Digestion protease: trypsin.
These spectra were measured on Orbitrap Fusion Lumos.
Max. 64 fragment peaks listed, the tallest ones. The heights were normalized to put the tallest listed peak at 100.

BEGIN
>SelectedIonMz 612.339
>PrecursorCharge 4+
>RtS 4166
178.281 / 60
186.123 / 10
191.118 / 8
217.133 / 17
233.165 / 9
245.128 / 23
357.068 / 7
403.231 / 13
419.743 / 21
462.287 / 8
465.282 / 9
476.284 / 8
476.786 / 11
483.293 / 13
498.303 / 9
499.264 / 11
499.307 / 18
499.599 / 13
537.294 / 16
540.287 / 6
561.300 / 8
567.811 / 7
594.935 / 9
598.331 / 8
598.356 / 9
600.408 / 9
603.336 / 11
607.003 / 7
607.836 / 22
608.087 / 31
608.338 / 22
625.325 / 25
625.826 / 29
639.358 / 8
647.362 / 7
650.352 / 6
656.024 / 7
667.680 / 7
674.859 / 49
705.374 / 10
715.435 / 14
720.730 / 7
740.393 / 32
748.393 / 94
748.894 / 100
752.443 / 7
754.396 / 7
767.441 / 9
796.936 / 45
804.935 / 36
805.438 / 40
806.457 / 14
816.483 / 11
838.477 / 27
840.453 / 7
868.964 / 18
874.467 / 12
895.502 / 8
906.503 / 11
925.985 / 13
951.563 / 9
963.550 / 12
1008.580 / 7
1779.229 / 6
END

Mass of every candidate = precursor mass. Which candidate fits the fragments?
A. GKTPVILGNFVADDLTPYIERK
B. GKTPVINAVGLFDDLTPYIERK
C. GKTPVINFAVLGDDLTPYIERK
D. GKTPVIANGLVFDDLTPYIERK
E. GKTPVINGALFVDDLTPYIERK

GKTPVINGALFVDDLTPYIERK, candidate E.

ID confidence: near certain, 99%
Peak labels:
  186.123 b(2)
  403.231 y(6)++
  419.743 b(9)++
  465.282 b(5)-H2O
  476.284 b(10)++
  483.293 b(5)
  499.264 y(12)+++
  499.599 y(12)+++ isotope
  567.811 y(9)++
  607.836 precursor-H2O++++
  608.087 precursor-NH3++++
  608.338 precursor-NH3++++ isotope
  625.325 y(10)++
  625.826 y(10)++ isotope
  674.859 y(11)++
  705.374 b(14)-H2O++
  720.730 y(19)+++
  748.393 y(12)++
  748.894 y(12)++ isotope
  767.441 b(8)
  804.935 y(13)++
  805.438 y(13)++ isotope
  838.477 b(9)
  840.453 y(14)++
  868.964 y(15)++
  906.503 y(7)
  925.985 y(16)++
  951.563 b(10)